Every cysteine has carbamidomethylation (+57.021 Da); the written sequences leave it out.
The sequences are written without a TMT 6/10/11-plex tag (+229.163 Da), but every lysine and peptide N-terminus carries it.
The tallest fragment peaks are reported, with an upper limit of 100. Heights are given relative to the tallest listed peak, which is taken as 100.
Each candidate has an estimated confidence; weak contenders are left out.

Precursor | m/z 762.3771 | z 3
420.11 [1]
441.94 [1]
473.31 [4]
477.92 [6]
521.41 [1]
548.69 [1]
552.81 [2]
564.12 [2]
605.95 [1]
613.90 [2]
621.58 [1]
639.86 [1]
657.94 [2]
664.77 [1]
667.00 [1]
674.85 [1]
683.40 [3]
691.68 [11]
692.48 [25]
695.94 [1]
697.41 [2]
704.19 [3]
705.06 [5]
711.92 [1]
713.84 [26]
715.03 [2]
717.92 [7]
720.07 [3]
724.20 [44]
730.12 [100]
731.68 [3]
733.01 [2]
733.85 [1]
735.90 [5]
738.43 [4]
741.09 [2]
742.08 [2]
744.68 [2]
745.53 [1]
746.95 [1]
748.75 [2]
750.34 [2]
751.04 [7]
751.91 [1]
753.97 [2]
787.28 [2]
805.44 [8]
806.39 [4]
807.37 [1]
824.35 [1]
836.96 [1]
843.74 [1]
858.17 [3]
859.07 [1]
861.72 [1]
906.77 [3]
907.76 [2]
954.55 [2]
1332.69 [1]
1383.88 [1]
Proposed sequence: VQRPEDASGGSS(+79.97)PSGTSK (prob. 65%); alternatively VQRPEDASGGS(+79.97)SPSGTSK (prob. 20%); alternatively something else (prob. 15%)
Protein match: Ena/VASP-like protein (Evl, P70429)
Assigned peaks for the leading candidate: 805.44 = y6, 724.20 = y13 2+, 692.48 = b4-H2O, 691.68 = b12-H3PO4 2+, 906.77 = b17-H3PO4 2+, 730.12 = prec-H3PO4 3+, 806.39 = y6 isotope

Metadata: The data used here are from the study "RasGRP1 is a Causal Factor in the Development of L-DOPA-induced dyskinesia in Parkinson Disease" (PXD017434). Organism(s): Mus musculus. Enzyme: trypsin. The instrument in this experiment was Orbitrap Fusion; ions were fragmented by CID. Fragments were measured at unit resolution, so match them within 0.5 m/z.